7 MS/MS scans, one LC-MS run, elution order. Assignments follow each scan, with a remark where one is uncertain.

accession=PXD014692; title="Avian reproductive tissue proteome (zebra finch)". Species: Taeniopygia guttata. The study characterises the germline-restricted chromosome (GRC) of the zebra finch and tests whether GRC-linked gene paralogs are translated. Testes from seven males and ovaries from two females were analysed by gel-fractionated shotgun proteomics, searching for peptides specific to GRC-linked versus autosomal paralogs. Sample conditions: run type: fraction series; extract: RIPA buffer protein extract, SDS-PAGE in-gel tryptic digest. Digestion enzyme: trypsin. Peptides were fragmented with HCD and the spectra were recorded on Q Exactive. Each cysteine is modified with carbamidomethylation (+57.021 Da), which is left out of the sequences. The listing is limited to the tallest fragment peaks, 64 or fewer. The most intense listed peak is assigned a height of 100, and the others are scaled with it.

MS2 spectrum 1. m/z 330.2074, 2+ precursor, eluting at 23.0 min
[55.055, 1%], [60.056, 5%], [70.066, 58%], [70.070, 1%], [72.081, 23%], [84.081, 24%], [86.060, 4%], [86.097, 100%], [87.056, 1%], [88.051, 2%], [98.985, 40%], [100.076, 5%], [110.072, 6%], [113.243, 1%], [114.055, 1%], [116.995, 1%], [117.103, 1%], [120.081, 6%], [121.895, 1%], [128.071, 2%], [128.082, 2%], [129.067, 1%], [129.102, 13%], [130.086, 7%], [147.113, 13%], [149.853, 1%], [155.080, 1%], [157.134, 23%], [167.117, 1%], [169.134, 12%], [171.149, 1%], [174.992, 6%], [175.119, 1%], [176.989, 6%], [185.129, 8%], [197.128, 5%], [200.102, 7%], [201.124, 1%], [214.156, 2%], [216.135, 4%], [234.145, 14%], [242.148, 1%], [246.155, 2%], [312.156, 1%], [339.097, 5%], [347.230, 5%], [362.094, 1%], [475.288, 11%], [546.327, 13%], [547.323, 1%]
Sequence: LAGALSK (prob. 99%)
Calculated monoisotopic mass: 658.4014 Da
Cleavages seen: 6 of 6
Cleavage: one end was not made by the enzyme
Fragment assignments:
[55.055, 1%] n/a, [60.056, 5%] n/a, [70.066, 58%] n/a, [70.070, 1%] n/a, [72.081, 23%] n/a, [84.081, 24%] immonium K-NH3, [86.060, 4%] n/a, [86.097, 100%] immonium L/I, [87.056, 1%] n/a, [88.051, 2%] n/a, [98.985, 40%] n/a, [100.076, 5%] n/a, [110.072, 6%] n/a, [113.243, 1%] n/a, [114.055, 1%] n/a, [116.995, 1%] n/a, [117.103, 1%] n/a, [120.081, 6%] n/a, [121.895, 1%] n/a, [128.071, 2%] n/a, [128.082, 2%] n/a, [129.067, 1%] internal-AG, [129.102, 13%] y1-H2O, [130.086, 7%] y1-NH3, [147.113, 13%] y1, [149.853, 1%] n/a, [155.080, 1%] n/a, [157.134, 23%] a2, [167.117, 1%] b2-H2O, [169.134, 12%] n/a, [171.149, 1%] n/a, [174.992, 6%] n/a, [175.119, 1%] n/a, [176.989, 6%] n/a, [185.129, 8%] b2, [197.128, 5%] n/a, [200.102, 7%] internal-AGA, [201.124, 1%] y4-NH3^2+, [214.156, 2%] a3, [216.135, 4%] y2-H2O, [234.145, 14%] y2, [242.148, 1%] b3, [246.155, 2%] n/a, [312.156, 1%] n/a, [339.097, 5%] n/a, [347.230, 5%] y3, [362.094, 1%] n/a, [475.288, 11%] y5, [546.327, 13%] y6, [547.323, 1%] n/a

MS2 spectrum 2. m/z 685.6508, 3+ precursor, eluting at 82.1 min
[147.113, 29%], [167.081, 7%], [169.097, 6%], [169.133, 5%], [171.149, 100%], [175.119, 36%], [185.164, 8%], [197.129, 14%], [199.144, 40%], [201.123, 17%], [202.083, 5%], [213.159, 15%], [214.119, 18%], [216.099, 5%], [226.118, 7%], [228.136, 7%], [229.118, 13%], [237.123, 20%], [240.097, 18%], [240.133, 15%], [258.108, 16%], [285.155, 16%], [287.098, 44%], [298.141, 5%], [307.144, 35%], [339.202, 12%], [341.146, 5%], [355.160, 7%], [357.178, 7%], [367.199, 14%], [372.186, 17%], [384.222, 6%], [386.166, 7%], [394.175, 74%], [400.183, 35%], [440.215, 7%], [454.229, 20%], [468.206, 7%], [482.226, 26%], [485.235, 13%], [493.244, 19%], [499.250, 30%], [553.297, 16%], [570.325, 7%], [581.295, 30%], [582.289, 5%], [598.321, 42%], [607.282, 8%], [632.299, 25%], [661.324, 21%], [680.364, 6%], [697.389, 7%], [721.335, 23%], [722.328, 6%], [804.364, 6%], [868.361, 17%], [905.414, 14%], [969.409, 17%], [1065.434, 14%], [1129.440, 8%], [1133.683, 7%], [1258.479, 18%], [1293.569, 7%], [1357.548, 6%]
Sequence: VVDGNLVVECTM[Oxidation]NNVSCK with an M+1 precursor (prob. 99%)
Calculated monoisotopic mass: 2052.9278 Da
Cleavages seen: 14 of 17
Fragment assignments:
[147.113, 29%] y1, [167.081, 7%] n/a, [169.097, 6%] n/a, [169.133, 5%] n/a, [171.149, 100%] a2, [175.119, 36%] n/a, [185.164, 8%] internal-LV-CO, [197.129, 14%] n/a, [199.144, 40%] b2, [201.123, 17%] internal-VE-CO, [202.083, 5%] n/a, [213.159, 15%] internal-LV, [214.119, 18%] internal-NV, [216.099, 5%] n/a, [226.118, 7%] n/a, [228.136, 7%] internal-NL, [229.118, 13%] internal-VE, [237.123, 20%] n/a, [240.097, 18%] n/a, [240.133, 15%] n/a, [258.108, 16%] n/a, [285.155, 16%] internal-GNL, [287.098, 44%] internal-DGN, [298.141, 5%] n/a, [307.144, 35%] y2, [339.202, 12%] n/a, [341.146, 5%] n/a, [355.160, 7%] n/a, [357.178, 7%] n/a, [367.199, 14%] n/a, [372.186, 17%] n/a, [384.222, 6%] internal-GNLV, [386.166, 7%] internal-VDGN, [394.175, 74%] y3, [400.183, 35%] internal-DGNL, [440.215, 7%] n/a, [454.229, 20%] n/a, [468.206, 7%] b5-NH3, [482.226, 26%] n/a, [485.235, 13%] b5, [493.244, 19%] y4, [499.250, 30%] n/a, [553.297, 16%] n/a, [570.325, 7%] a6, [581.295, 30%] b6-NH3, [582.289, 5%] n/a, [598.321, 42%] b6, [607.282, 8%] y5, [632.299, 25%] n/a, [661.324, 21%] n/a, [680.364, 6%] b7-NH3, [697.389, 7%] b7, [721.335, 23%] y6, [722.328, 6%] n/a, [804.364, 6%] y7-CH4SO, [868.361, 17%] y7, [905.414, 14%] y8-CH4SO, [969.409, 17%] y8, [1065.434, 14%] n/a, [1129.440, 8%] y9, [1133.683, 7%] n/a, [1258.479, 18%] y10, [1293.569, 7%] n/a, [1357.548, 6%] y11

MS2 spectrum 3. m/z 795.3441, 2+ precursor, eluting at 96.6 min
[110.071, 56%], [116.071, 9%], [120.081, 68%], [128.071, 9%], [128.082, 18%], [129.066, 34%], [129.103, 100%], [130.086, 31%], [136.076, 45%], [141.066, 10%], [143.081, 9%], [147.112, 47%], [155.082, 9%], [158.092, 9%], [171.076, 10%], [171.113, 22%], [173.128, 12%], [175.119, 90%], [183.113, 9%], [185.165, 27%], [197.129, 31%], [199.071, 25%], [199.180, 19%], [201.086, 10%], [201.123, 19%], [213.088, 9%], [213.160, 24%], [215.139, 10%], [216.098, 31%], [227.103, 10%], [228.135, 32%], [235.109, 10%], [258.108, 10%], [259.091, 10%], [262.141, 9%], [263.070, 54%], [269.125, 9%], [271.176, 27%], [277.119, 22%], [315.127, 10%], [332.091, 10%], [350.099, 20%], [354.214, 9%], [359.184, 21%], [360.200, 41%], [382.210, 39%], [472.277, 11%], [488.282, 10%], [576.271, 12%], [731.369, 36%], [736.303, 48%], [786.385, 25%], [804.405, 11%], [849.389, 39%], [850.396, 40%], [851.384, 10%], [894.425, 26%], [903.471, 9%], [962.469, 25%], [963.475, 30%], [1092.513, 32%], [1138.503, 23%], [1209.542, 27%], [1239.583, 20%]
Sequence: M[Oxidation]DSFELLCTDGQR with an M+2 precursor (prob. 99%)
Calculated monoisotopic mass: 1586.6705 Da
Cleavages seen: 8 of 12
Fragment assignments:
[110.071, 56%] n/a, [116.071, 9%] n/a, [120.081, 68%] immonium F, [128.071, 9%] n/a, [128.082, 18%] n/a, [129.066, 34%] n/a, [129.103, 100%] n/a, [130.086, 31%] n/a, [136.076, 45%] n/a, [141.066, 10%] n/a, [143.081, 9%] n/a, [147.112, 47%] n/a, [155.082, 9%] n/a, [158.092, 9%] y1-NH3, [171.076, 10%] n/a, [171.113, 22%] n/a, [173.128, 12%] n/a, [175.119, 90%] y1, [183.113, 9%] n/a, [185.165, 27%] n/a, [197.129, 31%] n/a, [199.071, 25%] b2-CH4SO, [199.180, 19%] n/a, [201.086, 10%] n/a, [201.123, 19%] n/a, [213.088, 9%] n/a, [213.160, 24%] n/a, [215.139, 10%] n/a, [216.098, 31%] n/a, [227.103, 10%] n/a, [228.135, 32%] n/a, [235.109, 10%] n/a, [258.108, 10%] n/a, [259.091, 10%] n/a, [262.141, 9%] n/a, [263.070, 54%] b2, [269.125, 9%] n/a, [271.176, 27%] n/a, [277.119, 22%] n/a, [315.127, 10%] n/a, [332.091, 10%] b3-H2O, [350.099, 20%] b3, [354.214, 9%] n/a, [359.184, 21%] n/a, [360.200, 41%] y3, [382.210, 39%] n/a, [472.277, 11%] n/a, [488.282, 10%] n/a, [576.271, 12%] y5, [731.369, 36%] n/a, [736.303, 48%] y6, [786.385, 25%] n/a, [804.405, 11%] n/a, [849.389, 39%] y7, [850.396, 40%] y7 M+1, [851.384, 10%] n/a, [894.425, 26%] n/a, [903.471, 9%] n/a, [962.469, 25%] y8, [963.475, 30%] y8 M+1, [1092.513, 32%] n/a, [1138.503, 23%] n/a, [1209.542, 27%] n/a, [1239.583, 20%] n/a

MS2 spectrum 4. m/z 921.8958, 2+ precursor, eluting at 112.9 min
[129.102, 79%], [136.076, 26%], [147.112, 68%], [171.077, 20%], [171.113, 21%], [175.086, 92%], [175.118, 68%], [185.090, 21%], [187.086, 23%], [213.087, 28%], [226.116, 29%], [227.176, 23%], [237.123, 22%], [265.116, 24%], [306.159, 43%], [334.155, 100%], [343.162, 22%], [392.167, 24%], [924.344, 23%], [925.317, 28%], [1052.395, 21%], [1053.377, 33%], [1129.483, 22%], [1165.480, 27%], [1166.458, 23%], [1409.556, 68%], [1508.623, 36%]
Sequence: FWVNELQN[Deamidated]CEEGCR with an M+1 precursor (prob. 55%); or FWVN[Deamidated]ELQNCEEGCR with an M+1 precursor (prob. 25%); or FWVNELQ[Deamidated]NCEEGCR with an M+1 precursor (prob. 10%)
Fragment assignments (best match):
[129.102, 79%] n/a, [136.076, 26%] n/a, [147.112, 68%] n/a, [171.077, 20%] n/a, [171.113, 21%] n/a, [175.086, 92%] n/a, [175.118, 68%] y1, [185.090, 21%] n/a, [187.086, 23%] n/a, [213.087, 28%] n/a, [226.116, 29%] n/a, [227.176, 23%] n/a, [237.123, 22%] n/a, [265.116, 24%] n/a, [306.159, 43%] a2, [334.155, 100%] b2, [343.162, 22%] internal-VNE, [392.167, 24%] y3, [924.344, 23%] n/a, [925.317, 28%] y7, [1052.395, 21%] n/a, [1053.377, 33%] y8, [1129.483, 22%] n/a, [1165.480, 27%] n/a, [1166.458, 23%] y9, [1409.556, 68%] y11, [1508.623, 36%] y12

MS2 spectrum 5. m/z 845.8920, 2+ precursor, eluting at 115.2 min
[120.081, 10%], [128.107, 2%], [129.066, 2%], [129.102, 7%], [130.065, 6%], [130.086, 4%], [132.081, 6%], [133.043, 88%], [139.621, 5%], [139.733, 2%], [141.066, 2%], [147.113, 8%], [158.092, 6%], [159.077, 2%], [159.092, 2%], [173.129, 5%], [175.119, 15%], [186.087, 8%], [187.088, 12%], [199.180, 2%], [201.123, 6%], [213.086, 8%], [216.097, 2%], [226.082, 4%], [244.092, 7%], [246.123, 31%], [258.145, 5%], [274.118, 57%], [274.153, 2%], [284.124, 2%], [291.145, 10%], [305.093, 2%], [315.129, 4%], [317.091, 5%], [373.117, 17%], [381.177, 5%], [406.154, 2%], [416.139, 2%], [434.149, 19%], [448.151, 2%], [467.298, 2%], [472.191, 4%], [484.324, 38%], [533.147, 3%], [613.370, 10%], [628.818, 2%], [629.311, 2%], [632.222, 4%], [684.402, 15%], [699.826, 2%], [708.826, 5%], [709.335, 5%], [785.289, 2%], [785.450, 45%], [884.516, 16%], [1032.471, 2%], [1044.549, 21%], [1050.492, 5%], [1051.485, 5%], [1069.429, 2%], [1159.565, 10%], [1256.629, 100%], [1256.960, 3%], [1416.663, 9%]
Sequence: SWCPDCVTAEPIVR with an M+1 precursor (prob. 99%)
Calculated monoisotopic mass: 1688.7651 Da
Cleavages seen: 9 of 13
Fragment assignments:
[120.081, 10%] n/a, [128.107, 2%] n/a, [129.066, 2%] n/a, [129.102, 7%] n/a, [130.065, 6%] n/a, [130.086, 4%] n/a, [132.081, 6%] n/a, [133.043, 88%] immonium C(cam), [139.621, 5%] n/a, [139.733, 2%] n/a, [141.066, 2%] n/a, [147.113, 8%] n/a, [158.092, 6%] y1-NH3, [159.077, 2%] n/a, [159.092, 2%] immonium W, [173.129, 5%] internal-VT-CO, [175.119, 15%] y1, [186.087, 8%] n/a, [187.088, 12%] n/a, [199.180, 2%] n/a, [201.123, 6%] internal-VT, [213.086, 8%] internal-PD, [216.097, 2%] n/a, [226.082, 4%] n/a, [244.092, 7%] n/a, [246.123, 31%] a2, [258.145, 5%] n/a, [274.118, 57%] b2, [274.153, 2%] n/a, [284.124, 2%] n/a, [291.145, 10%] n/a, [305.093, 2%] n/a, [315.129, 4%] n/a, [317.091, 5%] n/a, [373.117, 17%] internal-CPD, [381.177, 5%] n/a, [406.154, 2%] a3, [416.139, 2%] b3-H2O, [434.149, 19%] b3, [448.151, 2%] n/a, [467.298, 2%] y4-NH3, [472.191, 4%] n/a, [484.324, 38%] y4, [533.147, 3%] internal-CPDC, [613.370, 10%] y5, [628.818, 2%] y11^2+, [629.311, 2%] n/a, [632.222, 4%] n/a, [684.402, 15%] y6, [699.826, 2%] y12-H2O^2+, [708.826, 5%] n/a, [709.335, 5%] n/a, [785.289, 2%] n/a, [785.450, 45%] y7, [884.516, 16%] y8, [1032.471, 2%] n/a, [1044.549, 21%] y9, [1050.492, 5%] n/a, [1051.485, 5%] n/a, [1069.429, 2%] n/a, [1159.565, 10%] n/a, [1256.629, 100%] y11, [1256.960, 3%] n/a, [1416.663, 9%] y12

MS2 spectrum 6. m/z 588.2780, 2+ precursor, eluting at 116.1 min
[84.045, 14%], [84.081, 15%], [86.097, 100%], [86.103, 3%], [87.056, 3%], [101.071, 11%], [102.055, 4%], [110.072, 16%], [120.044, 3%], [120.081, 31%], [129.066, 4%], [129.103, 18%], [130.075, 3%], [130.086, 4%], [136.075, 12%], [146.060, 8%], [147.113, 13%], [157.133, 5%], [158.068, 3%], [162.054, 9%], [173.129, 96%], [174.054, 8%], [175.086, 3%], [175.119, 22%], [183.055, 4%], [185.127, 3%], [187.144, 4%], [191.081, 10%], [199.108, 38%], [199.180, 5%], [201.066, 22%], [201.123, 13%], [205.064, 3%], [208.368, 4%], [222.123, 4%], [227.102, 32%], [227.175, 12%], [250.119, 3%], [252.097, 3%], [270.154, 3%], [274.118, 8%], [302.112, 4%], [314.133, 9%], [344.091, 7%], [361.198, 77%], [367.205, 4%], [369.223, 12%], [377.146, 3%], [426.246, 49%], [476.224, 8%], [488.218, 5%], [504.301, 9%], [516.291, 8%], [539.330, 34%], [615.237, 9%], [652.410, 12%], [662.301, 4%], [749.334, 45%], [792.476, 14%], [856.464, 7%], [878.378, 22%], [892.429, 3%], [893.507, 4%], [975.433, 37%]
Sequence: SLPESWDWR (prob. 99%)
Calculated monoisotopic mass: 1174.5407 Da
Cleavages seen: 7 of 8
Cleavage: one end was not made by the enzyme
Fragment assignments:
[84.045, 14%] immonium E-H2O, [84.081, 15%] n/a, [86.097, 100%] immonium L/I, [86.103, 3%] n/a, [87.056, 3%] n/a, [101.071, 11%] n/a, [102.055, 4%] immonium E, [110.072, 16%] n/a, [120.044, 3%] n/a, [120.081, 31%] n/a, [129.066, 4%] n/a, [129.103, 18%] n/a, [130.075, 3%] n/a, [130.086, 4%] n/a, [136.075, 12%] n/a, [146.060, 8%] n/a, [147.113, 13%] n/a, [157.133, 5%] n/a, [158.068, 3%] n/a, [162.054, 9%] n/a, [173.129, 96%] a2, [174.054, 8%] n/a, [175.086, 3%] n/a, [175.119, 22%] y1, [183.055, 4%] n/a, [185.127, 3%] n/a, [187.144, 4%] n/a, [191.081, 10%] n/a, [199.108, 38%] internal-PE-CO, [199.180, 5%] n/a, [201.066, 22%] n/a, [201.123, 13%] b2, [205.064, 3%] n/a, [208.368, 4%] n/a, [222.123, 4%] n/a, [227.102, 32%] internal-PE, [227.175, 12%] n/a, [250.119, 3%] n/a, [252.097, 3%] n/a, [270.154, 3%] n/a, [274.118, 8%] internal-SW, [302.112, 4%] internal-WD, [314.133, 9%] internal-PES, [344.091, 7%] n/a, [361.198, 77%] y2, [367.205, 4%] n/a, [369.223, 12%] n/a, [377.146, 3%] n/a, [426.246, 49%] n/a, [476.224, 8%] y3, [488.218, 5%] y7^2+, [504.301, 9%] n/a, [516.291, 8%] n/a, [539.330, 34%] n/a, [615.237, 9%] internal-PESWD, [652.410, 12%] n/a, [662.301, 4%] y4, [749.334, 45%] y5, [792.476, 14%] n/a, [856.464, 7%] n/a, [878.378, 22%] y6, [892.429, 3%] n/a, [893.507, 4%] n/a, [975.433, 37%] y7

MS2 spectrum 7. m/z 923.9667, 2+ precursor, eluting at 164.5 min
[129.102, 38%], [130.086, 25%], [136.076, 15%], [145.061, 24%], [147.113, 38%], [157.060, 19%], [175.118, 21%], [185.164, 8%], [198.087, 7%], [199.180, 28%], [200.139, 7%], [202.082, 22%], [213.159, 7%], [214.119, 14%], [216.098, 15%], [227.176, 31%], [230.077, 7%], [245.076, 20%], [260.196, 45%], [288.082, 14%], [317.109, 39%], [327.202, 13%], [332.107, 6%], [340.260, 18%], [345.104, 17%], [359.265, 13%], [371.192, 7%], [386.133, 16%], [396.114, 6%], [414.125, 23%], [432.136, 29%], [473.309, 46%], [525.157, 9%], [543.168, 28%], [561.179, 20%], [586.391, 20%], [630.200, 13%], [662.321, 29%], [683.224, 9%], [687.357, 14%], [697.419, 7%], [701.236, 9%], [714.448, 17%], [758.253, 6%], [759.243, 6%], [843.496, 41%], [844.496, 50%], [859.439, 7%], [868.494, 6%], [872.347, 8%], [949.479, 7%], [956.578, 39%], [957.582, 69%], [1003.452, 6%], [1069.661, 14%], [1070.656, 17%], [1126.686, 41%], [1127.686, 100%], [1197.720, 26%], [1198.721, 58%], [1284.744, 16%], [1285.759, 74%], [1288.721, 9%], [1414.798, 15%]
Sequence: SGGDDESAGLIEQINVLK with an M+2 precursor (prob. 99%)
Calculated monoisotopic mass: 1843.9163 Da
Cleavages seen: 16 of 17
Fragment assignments:
[129.102, 38%] y1-H2O, [130.086, 25%] y1-NH3, [136.076, 15%] n/a, [145.061, 24%] b2, [147.113, 38%] y1, [157.060, 19%] n/a, [175.118, 21%] n/a, [185.164, 8%] internal-VL-CO, [198.087, 7%] internal-SAG-H2O, [199.180, 28%] internal-LI-CO, [200.139, 7%] n/a, [202.082, 22%] b3, [213.159, 7%] internal-VL, [214.119, 14%] internal-NV, [216.098, 15%] internal-SAG, [227.176, 31%] internal-LI, [230.077, 7%] internal-GGD, [245.076, 20%] internal-DE, [260.196, 45%] y2, [288.082, 14%] internal-GDD, [317.109, 39%] b4, [327.202, 13%] internal-INV, [332.107, 6%] internal-DES, [340.260, 18%] n/a, [345.104, 17%] internal-GGDD, [359.265, 13%] y3, [371.192, 7%] internal-IEQ, [386.133, 16%] n/a, [396.114, 6%] n/a, [414.125, 23%] b5-H2O, [432.136, 29%] b5, [473.309, 46%] y4, [525.157, 9%] n/a, [543.168, 28%] b6-H2O, [561.179, 20%] b6, [586.391, 20%] y5, [630.200, 13%] b7-H2O, [662.321, 29%] n/a, [683.224, 9%] n/a, [687.357, 14%] n/a, [697.419, 7%] y6-NH3, [701.236, 9%] b8-H2O, [714.448, 17%] y6, [758.253, 6%] b9-H2O, [759.243, 6%] n/a, [843.496, 41%] y7, [844.496, 50%] y7 M+1, [859.439, 7%] n/a, [868.494, 6%] n/a, [872.347, 8%] n/a, [949.479, 7%] n/a, [956.578, 39%] y8, [957.582, 69%] y8 M+1, [1003.452, 6%] n/a, [1069.661, 14%] y9, [1070.656, 17%] y9 M+1, [1126.686, 41%] y10, [1127.686, 100%] y10 M+1, [1197.720, 26%] y11, [1198.721, 58%] y11 M+1, [1284.744, 16%] y12, [1285.759, 74%] n/a, [1288.721, 9%] n/a, [1414.798, 15%] n/a